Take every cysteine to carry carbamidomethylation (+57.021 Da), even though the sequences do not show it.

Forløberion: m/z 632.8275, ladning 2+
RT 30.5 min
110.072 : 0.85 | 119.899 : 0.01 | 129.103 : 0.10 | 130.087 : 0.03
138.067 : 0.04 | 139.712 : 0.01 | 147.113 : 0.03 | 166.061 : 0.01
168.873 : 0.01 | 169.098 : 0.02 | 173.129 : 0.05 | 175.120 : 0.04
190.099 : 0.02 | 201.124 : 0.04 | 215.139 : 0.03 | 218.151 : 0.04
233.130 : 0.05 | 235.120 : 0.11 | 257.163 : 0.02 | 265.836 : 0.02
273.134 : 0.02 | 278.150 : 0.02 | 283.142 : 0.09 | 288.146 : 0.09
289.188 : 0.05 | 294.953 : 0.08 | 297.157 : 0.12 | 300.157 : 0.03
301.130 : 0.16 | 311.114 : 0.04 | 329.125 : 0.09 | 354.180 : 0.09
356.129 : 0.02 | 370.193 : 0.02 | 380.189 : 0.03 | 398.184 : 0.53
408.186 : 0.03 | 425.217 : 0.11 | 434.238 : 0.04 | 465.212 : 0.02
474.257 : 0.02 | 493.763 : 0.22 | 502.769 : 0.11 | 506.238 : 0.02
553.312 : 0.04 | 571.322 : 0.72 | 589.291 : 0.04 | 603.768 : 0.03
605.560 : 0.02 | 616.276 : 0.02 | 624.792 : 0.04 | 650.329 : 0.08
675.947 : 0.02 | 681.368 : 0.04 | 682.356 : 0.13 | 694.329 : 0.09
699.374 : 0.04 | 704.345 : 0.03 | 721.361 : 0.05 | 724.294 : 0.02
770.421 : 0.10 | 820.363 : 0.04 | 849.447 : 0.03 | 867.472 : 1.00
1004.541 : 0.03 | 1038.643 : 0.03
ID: PYHPAQPGQAAK
Confidence: confident
PTMs: none; Elemental formula: C57H85N17O16; Matched intensity: 76%; Protein: Chondroitin sulfate synthase 2 (CHPF, Q8IZ52); Organism: Homo sapiens; Residues the ladder does not order: P1-Y2, P7-Q9
Fragment matches:
  147.113 y1
  218.151 y2
  289.188 y3
  571.322 y6
  699.374 y7
  770.421 y8
  867.472 y9
  434.238 y9^2+
  502.769 y10^2+
  398.184 b3
  694.329 b6
  129.103 y1-H2O
  130.087 y1-NH3
  201.124 y2-NH3
  682.356 y7-NH3
  233.130 a2
  370.193 a3
  169.098 internal PA
  235.120 internal HP
  273.134 internal YH-CO
  283.142 internal QPG
  297.157 internal PAQ
  301.130 internal YH
  354.180 internal AQPG
  425.217 internal PGQAA
  110.072 Imm-H

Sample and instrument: The sample comes from Homo sapiens. Fragmentation type: HCD.